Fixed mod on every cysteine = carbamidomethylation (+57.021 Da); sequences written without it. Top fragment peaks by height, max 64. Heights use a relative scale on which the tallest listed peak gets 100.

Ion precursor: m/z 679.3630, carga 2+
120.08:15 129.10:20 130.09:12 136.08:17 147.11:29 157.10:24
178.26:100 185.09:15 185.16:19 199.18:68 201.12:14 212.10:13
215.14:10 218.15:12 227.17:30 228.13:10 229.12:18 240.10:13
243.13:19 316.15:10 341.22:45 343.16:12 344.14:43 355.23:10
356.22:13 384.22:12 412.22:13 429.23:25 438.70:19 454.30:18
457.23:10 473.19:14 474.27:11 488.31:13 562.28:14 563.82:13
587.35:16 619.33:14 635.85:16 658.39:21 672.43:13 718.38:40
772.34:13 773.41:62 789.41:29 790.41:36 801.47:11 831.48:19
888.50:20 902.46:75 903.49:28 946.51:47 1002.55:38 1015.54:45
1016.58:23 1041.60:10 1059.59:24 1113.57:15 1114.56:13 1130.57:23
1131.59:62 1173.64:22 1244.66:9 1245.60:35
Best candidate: SPNLDLVETEIK (99%)
PTMs: none | Formula: C59H100N14O22 | Monoisotopic mass: 1356.7137 Da | Backbone bonds with an ion: 7 of 11 | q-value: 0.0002 | Observed mass: 1356.711 Da | Residues the ladder does not order: L6-V7, E8-I11
Marked peaks:
129.10 → y1-H2O
130.09 → y1-NH3
147.11 → y1
157.10 → a2
185.09 → b2
384.22 → a4
412.22 → b4
619.33 → y5
635.85 → y11++
831.48 → y7
946.51 → y8
1059.59 → y9
1173.64 → y10

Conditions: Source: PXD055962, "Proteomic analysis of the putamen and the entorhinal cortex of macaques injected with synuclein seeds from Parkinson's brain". Sample conditions: organism: Papio (baboon). The digestion used trypsin. Fragmentation: HCD; instrument: Orbitrap Fusion Lumos.